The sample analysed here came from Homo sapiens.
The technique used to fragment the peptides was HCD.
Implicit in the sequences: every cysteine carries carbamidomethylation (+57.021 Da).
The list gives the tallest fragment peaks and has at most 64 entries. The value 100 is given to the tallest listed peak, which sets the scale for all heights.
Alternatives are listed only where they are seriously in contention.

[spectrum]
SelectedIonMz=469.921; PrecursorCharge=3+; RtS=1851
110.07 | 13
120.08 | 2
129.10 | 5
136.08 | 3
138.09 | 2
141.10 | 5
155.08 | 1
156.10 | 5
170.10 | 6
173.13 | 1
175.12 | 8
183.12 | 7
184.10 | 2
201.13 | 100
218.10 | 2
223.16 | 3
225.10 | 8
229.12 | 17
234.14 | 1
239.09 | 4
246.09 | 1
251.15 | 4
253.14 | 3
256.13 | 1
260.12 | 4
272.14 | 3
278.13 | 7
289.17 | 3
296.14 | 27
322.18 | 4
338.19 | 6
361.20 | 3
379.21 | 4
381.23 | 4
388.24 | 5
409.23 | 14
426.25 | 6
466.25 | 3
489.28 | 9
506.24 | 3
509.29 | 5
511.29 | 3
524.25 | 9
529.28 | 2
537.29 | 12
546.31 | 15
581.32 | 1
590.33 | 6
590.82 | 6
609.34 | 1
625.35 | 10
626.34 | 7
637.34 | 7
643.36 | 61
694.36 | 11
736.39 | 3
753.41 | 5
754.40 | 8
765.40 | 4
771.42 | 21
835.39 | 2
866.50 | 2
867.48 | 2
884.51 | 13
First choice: N(deam)LASHIQPGTVNR - 99%
Formula: C59H98N20O20 | Matched intensity: 81% | Observed mass: 1406.741 Da
Annotation: 110.07 (imm H), 155.08 (PG internal), 175.12 (y1+), 201.13 (a2+), 223.16 (HI-CO internal), 225.10 (SH internal), 229.12 (b2+), 251.15 (HI internal), 256.13 (PGT internal), 272.14 (y2-NH3+), 278.13 (ASH-H2O internal), 289.17 (y2+), 296.14 (ASH internal), 322.18 (y6++), 338.19 (SHI internal), 379.21 (HIQ internal), 388.24 (y3+), 409.23 (LASH internal), 466.25 (SHIQ internal), 489.28 (y4+), 506.24 (b5-H2O+), 511.29 (y9++), 524.25 (b5+), 529.28 (y5-NH3+), 546.31 (y5+), 581.32 (y11-H2O++), 590.33 (y11++), 590.82 (y11++ isotope), 609.34 (a6+), 625.35 (y6-H2O+), 626.34 (y6-NH3+), 637.34 (b6+), 643.36 (y6+), 753.41 (y7-H2O+), 754.40 (y7-NH3+), 765.40 (b7+), 771.42 (y7+), 866.50 (y8-H2O+), 867.48 (y8-NH3+), 884.51 (y8+)